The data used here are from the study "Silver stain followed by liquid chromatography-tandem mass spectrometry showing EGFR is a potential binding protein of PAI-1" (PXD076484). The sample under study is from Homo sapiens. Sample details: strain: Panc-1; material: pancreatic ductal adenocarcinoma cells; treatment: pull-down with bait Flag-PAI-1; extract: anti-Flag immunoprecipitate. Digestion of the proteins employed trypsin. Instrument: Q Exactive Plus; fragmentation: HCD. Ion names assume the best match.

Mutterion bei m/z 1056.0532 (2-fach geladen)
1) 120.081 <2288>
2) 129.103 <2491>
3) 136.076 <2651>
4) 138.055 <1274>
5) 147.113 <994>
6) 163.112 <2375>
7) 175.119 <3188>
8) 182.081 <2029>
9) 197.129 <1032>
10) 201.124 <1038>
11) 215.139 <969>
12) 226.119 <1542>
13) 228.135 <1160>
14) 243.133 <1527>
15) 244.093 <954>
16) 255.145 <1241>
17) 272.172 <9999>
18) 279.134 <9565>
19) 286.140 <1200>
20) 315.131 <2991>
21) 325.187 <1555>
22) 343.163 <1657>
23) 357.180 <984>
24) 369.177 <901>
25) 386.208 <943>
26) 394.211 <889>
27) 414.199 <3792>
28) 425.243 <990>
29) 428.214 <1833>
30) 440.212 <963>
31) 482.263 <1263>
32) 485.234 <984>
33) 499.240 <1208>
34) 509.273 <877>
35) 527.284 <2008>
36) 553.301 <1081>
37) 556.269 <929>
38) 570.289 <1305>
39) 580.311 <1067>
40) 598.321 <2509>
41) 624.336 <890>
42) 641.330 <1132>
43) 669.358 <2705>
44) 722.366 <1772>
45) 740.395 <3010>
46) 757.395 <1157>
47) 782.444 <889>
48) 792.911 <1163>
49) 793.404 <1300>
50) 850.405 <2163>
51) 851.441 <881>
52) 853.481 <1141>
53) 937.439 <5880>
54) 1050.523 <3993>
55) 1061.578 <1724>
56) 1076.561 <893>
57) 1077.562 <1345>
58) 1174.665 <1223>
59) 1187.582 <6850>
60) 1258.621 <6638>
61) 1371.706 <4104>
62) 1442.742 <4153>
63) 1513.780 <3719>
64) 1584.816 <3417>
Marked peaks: y1 at 175.119 | y2 at 272.172 | y8 at 850.405 | y9 at 937.439 | y10 at 1050.523 | y11 at 1187.582 | y12 at 1258.621 | y13 at 1371.706 | y14 at 1442.742 | y15 at 1513.780 | y15++ at 757.395 | y16 at 1584.816 | y16++ at 792.911 | b3 at 228.135 | b4 at 343.163 | b5 at 414.199 | b6 at 527.284 | b7 at 598.321 | b8 at 669.358 | b9 at 740.395 | b10 at 853.481 | b12 at 1061.578 | b13 at 1174.665 | y2-NH3 at 255.145 | b6-H2O at 509.273 | b7-H2O at 580.311 | int. IS at 201.124 | int. AVD at 286.140 | int. AVDA at 357.180 | immonium F at 120.081
Best match: GAVDALAAALAHISGASSFEPR (confidence 99%)
Elemental formula: C92H147N27O30
Monoisotopic mass: 2110.0807 Da
Precursor mass error: +5.3 ppm
Backbone bonds with an ion: 14 of 21
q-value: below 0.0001
Source protein: ATP-dependent RNA helicase DDX50 (DDX50, Q9BQ39)
Neutral mass: 2110.092 Da
Stretches of unproven order: G1-V3, G15-E20